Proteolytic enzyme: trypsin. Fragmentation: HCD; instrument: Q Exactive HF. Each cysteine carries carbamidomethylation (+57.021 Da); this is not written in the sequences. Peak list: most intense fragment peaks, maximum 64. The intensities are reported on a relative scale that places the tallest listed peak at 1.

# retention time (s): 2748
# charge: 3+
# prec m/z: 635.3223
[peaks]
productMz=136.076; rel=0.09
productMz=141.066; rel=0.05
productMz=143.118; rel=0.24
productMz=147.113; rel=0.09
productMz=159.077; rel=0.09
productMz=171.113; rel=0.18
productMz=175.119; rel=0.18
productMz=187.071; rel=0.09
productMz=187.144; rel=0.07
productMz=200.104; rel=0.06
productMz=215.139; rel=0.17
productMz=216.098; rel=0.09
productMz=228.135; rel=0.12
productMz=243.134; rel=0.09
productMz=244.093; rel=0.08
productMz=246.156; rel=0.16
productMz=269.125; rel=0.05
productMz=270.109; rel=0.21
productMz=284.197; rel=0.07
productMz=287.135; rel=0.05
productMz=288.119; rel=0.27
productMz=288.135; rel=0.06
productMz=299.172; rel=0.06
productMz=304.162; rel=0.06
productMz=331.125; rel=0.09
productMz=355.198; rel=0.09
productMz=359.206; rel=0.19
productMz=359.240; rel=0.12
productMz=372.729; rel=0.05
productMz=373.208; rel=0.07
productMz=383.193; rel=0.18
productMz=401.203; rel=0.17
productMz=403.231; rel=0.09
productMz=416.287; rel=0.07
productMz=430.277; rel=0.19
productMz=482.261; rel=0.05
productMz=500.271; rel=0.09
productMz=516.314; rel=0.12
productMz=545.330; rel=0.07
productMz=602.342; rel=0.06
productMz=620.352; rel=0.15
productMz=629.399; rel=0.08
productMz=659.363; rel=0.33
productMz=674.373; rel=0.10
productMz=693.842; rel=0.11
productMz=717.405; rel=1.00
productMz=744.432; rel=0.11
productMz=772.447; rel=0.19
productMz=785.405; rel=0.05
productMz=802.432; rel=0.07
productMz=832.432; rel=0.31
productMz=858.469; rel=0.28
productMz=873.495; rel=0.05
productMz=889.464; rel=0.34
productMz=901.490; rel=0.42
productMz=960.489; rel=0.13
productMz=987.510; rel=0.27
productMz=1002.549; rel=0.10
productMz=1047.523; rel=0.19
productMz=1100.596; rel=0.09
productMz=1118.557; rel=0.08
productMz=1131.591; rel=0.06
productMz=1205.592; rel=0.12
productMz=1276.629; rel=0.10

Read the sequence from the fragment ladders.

Neutral precursor mass: 1902.945 Da, from m/z 635.3223 at charge 3+.

The y ladder begins at 19.018 (water plus a proton) and is read from the C-terminus:
y1 175.119: +156.101 = R
y2 246.156: +71.037 = A
y3 359.240: +113.084 = L/I
y4 430.277: +71.037 = A
y5 620.352: +190.075 = W(+3.99)
y6 717.405: +97.053 = P
y7 832.432: +115.027 = D
y8 960.489: +128.057 = Q
y9 1047.523: +87.034 = S
y10 1118.557: +71.034 = A
y11 1205.592: +87.035 = S
y12 1276.629: +71.037 = A
Mass difference, last y ion to MH+: 627.32 = an unassigned stretch

From a start of one proton (1.007), the b ions read from the N-terminal end:
b ion 187.071: +186.064 = a gap, perhaps W, or A + D, or E + G
b ion 288.119: +101.048 = T
b ion 401.203: +113.084 = L/I
b ion 500.271: +99.068 = V

The complement of y 1276.629 lies 128.06 from b 500.271: Q

Together the steps give <gap 186.064>TLVQASASQDPW(kyn)ALAR, with each open stretch written as its mass. L = Leu or Ile.

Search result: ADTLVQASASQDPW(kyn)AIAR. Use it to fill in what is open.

Gap 186.064 -> AD (186.064)
The whole peptide comes to 1902.944 Da, against 1902.945 measured.

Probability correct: 90%
Ion assignments:
- 159.077: a2
- 175.119: y1
- 187.071: b2
- 187.144: int TL-CO
- 200.104: int QA
- 215.139: int TL
- 216.098: int SQ
- 228.135: int VQ
- 244.093: int QD
- 246.156: y2
- 269.125: int QAS-H2O
- 270.109: b3-H2O
- 287.135: int QAS
- 288.119: b3
- 288.135: int PW(kyn)
- 299.172: int VQA
- 331.125: int SQD
- 359.206: y6++
- 359.240: y3
- 373.208: a4
- 383.193: b4-H2O
- 401.203: b4
- 430.277: y4
- 482.261: b5-H2O
- 500.271: b5
- 620.352: y5
- 693.842: y13-H2O++
- 717.405: y6
- 832.432: y7
- 960.489: y8
- 1047.523: y9
- 1118.557: y10
- 1205.592: y11
- 1276.629: y12